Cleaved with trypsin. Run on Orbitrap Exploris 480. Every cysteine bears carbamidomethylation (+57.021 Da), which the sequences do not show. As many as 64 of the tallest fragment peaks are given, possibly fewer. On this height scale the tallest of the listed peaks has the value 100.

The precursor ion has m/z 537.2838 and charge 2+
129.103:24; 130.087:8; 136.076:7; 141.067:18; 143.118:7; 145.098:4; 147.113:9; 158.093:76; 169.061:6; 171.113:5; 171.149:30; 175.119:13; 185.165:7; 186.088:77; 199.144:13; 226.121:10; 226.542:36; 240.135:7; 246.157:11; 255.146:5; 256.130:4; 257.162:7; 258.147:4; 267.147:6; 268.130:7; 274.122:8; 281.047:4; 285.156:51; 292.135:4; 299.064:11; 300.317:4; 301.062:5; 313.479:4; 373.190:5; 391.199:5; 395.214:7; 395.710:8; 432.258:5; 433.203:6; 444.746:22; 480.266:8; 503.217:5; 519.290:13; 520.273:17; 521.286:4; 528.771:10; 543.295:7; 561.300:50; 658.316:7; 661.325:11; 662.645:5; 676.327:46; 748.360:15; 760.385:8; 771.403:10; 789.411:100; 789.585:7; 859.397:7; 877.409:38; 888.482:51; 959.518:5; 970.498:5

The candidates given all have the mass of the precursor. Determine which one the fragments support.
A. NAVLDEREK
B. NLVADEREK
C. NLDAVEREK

A.

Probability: 0.99
Fragment matches: 129.10 -> y1-H2O+; 130.09 -> y1-NH3+; 143.12 -> internal-AV-CO; 147.11 -> y1+; 158.09 -> a2+; 169.06 -> b2-NH3+; 171.11 -> internal-AV; 186.09 -> b2+; 257.16 -> a3+; 258.15 -> y2-H2O+; 267.15 -> b3-H2O+; 268.13 -> b3-NH3+; 285.16 -> b3+; 391.20 -> b7-NH3++; 395.21 -> y6++; 432.26 -> y3+; 444.75 -> y7++; 480.27 -> y8++; 528.77 -> prec-NH3++; 543.30 -> y4-H2O+; 561.30 -> y4+; 658.32 -> y5-H2O+; 676.33 -> y5+; 771.40 -> y6-H2O+; 789.41 -> y6+; 888.48 -> y7+; 959.52 -> y8+